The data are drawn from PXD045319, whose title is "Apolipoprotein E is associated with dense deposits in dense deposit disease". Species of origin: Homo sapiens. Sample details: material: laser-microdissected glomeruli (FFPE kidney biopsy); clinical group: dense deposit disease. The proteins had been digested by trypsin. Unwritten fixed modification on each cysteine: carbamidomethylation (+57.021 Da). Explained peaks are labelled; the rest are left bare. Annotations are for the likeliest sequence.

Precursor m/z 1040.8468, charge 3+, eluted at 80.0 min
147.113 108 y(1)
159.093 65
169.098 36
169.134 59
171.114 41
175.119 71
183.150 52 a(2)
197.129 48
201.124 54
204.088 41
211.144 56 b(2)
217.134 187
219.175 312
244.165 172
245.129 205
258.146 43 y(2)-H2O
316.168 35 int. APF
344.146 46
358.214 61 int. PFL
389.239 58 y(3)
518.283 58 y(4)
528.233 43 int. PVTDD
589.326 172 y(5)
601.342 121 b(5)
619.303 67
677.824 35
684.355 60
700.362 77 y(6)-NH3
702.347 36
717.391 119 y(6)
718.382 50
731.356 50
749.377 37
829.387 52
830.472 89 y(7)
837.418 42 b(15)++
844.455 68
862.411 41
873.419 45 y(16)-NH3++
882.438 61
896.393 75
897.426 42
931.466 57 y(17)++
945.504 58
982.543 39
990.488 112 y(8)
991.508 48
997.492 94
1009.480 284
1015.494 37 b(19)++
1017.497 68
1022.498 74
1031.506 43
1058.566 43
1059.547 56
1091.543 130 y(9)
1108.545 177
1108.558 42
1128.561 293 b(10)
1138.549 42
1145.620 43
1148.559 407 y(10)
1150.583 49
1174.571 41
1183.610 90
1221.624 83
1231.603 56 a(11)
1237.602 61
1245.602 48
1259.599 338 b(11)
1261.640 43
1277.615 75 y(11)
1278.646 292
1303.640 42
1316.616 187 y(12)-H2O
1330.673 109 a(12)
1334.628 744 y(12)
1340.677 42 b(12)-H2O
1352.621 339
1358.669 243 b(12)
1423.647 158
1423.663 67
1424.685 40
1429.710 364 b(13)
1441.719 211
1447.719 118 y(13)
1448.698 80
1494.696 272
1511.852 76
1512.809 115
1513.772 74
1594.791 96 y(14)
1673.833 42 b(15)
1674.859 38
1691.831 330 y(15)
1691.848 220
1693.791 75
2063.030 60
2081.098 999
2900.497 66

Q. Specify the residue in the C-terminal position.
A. Residue: lysine (K).

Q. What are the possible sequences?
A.
1. IPDKFPVTDDMVAPFLGEGTCLQAELEK (prob. 0.99)

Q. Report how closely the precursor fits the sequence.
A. Theoretical m/z 1040.8471; mass error -0.3 ppm.

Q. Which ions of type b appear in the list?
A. b2, b5, b10, b11, b12, b13, b15 and b19.

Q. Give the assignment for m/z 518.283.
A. The m/z 518.283 peak is y(4), meaning the last 4 residues (ELEK), charge 1+.

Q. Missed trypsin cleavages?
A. Count: 1. Location: after K4.